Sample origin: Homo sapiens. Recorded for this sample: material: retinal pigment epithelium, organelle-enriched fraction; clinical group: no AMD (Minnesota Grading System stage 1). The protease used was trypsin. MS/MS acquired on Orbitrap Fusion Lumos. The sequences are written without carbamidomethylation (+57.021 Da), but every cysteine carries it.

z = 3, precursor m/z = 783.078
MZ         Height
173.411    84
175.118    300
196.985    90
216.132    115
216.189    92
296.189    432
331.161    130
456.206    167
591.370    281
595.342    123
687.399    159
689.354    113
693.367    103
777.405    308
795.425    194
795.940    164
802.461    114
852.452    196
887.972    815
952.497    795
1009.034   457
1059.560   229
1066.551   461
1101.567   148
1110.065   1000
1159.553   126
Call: KSDLEANSEALIQEIDFLRR (0.98)
Modified residues: none | Chemical formula: C101H167N29O35 | Intensity explained: 87% | Backbone bonds with an ion: 11 of 19 | Measured neutral mass: 2346.212 Da
Peak annotations:
1110.065: y19++
887.972: y15++
952.497: y16++
1066.551: y18++
1009.034: y17++
296.189: y4++
777.405: precursor-NH3+++
175.118: y1
591.370: y4
1059.560: y8-NH3
852.452: y14++
795.425: y13++
687.399: y11++
1101.567: y19-NH3++
331.161: b3
595.342: y9++
216.132: b2
802.461: y6-NH3